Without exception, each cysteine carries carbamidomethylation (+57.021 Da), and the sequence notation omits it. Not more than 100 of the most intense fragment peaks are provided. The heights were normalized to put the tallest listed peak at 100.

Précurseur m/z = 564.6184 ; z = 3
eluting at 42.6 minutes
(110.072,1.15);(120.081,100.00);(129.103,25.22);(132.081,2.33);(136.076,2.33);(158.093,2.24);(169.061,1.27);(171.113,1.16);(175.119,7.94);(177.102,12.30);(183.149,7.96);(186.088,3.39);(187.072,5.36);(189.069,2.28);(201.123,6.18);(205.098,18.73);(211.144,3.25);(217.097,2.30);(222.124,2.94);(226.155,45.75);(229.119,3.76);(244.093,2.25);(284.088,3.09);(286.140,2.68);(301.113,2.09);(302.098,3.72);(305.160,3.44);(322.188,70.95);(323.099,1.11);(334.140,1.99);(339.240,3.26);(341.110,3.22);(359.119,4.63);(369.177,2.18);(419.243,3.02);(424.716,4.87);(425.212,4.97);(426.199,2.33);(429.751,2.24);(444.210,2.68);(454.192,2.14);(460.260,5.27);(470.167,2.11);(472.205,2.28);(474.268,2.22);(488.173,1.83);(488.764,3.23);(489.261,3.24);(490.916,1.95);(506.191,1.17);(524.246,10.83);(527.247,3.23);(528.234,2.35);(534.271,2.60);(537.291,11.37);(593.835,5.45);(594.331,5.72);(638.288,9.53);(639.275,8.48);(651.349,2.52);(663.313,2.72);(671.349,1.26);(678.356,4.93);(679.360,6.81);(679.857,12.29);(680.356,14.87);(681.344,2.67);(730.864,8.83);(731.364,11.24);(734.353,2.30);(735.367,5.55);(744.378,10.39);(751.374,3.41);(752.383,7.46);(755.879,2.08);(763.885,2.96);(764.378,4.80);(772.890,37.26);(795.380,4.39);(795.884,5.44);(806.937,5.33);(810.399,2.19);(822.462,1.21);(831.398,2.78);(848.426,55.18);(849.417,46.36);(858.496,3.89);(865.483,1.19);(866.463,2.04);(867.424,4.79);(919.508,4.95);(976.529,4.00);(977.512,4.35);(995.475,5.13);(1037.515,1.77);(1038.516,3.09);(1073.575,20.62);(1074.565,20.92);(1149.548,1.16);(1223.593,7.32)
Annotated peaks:
| m/z | ion |
|---|---|
| 175.119 | y1 +R |
| 322.188 | y2 +F |
| 524.246 | y4 +SD |
| 638.288 | y5 +N |
| 751.374 | y6 +I |
| 848.426 | y7 +P |
| 424.716 | y7^2+ |
| 976.529 | y8 +K |
| 488.764 | y8^2+ |
| 1073.575 | y9 +P |
| 537.291 | y9^2+ |
| 593.835 | y10^2+ +L |
| 651.349 | y11^2+ +D |
| 679.857 | y12^2+ +G |
| 744.378 | y13^2+ +Q[Deamidated] |
| 772.890 | y14^2+ +G |
| 205.098 | b2 +FG |
| 334.140 | b3 +Q[Deamidated] |
| 506.191 | b5 +GD |
| 158.093 | y1-17 |
| 305.160 | y2-17 |
| 734.353 | y6-17 |
| 831.398 | y7-17 |
| 671.349 | y12-17^2+ |
| 735.367 | y13-18^2+ |
| 763.885 | y14-18^2+ |
| 764.378 | y14-17^2+ |
| 488.173 | b5-18 |
| 177.102 | a2 |
| 183.149 | int LP-28 |
| 187.072 | int GQ[Deamidated] |
| 201.123 | int DL-28 |
| 211.144 | int LP |
| 226.155 | int PK |
| 229.119 | int DL |
| 244.093 | int GQ[Deamidated]G |
| 286.140 | int GDL |
| 302.098 | int Q[Deamidated]GD |
| 339.240 | int LPK |
| 359.119 | int GQ[Deamidated]GD |
| 527.247 | int PINSD |
| 120.081 | F immonium |
| 489.261 | y8^2+ M+1 |
| 594.331 | y10^2+ M+1 |
| 680.356 | y12^2+ M+1 |
Rank 1: FGQ[Deamidated]GDLPKPINSDFR
Confidence in the match: very strong, 99%
Could also be: none found
PTMs: deamidation on Q3
Monoisotopic mass: 1690.8315 Da
Intensity explained: 67%
Bonds covered: 13 of 14
Protein match: E3 SUMO-protein ligase RanBP2 (RANBP2, P49792)
Position in protein: 1459-1473
Neutral mass: 1690.833 Da

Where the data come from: In terms of species, the sample is from Homo sapiens. Enzyme: trypsin. MS2 fragmentation method: HCD.